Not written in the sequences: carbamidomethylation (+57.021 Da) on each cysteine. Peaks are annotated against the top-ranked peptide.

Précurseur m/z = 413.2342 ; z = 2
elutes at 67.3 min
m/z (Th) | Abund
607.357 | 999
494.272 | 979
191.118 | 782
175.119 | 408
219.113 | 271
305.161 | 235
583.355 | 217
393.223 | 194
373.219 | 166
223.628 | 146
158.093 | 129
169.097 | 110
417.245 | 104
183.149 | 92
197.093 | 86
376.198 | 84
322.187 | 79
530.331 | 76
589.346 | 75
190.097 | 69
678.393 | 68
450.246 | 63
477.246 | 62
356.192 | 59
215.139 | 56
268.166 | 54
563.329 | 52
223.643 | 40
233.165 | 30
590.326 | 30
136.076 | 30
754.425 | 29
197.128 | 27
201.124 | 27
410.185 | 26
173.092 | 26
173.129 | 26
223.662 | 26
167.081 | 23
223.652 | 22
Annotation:
607.357 → y5
494.272 → y4
191.118 → a2
175.119 → y1
219.113 → b2
305.161 → y2-NH3
393.223 → y3
158.093 → y1-NH3
376.198 → y3-NH3
322.187 → y2
589.346 → y5-H2O
477.246 → y4-NH3
215.139 → internal IT
590.326 → y5-NH3
754.425 → y6
197.128 → internal IT-H2O
173.092 → internal TA
Proposed peptide: AFITAFR (very high, 99%)
Mods: none
Error: -0.8 ppm
Share of listed intensity explained: 73%
Bonds covered: 6 of 6
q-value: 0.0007

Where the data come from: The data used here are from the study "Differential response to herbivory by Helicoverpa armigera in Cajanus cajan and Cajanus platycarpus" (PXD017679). Species sampled: Cajanus cajan. Conditions of this sample: material: leaf. Enzymatic digestion was performed using trypsin. Source instrument: Q Exactive HF.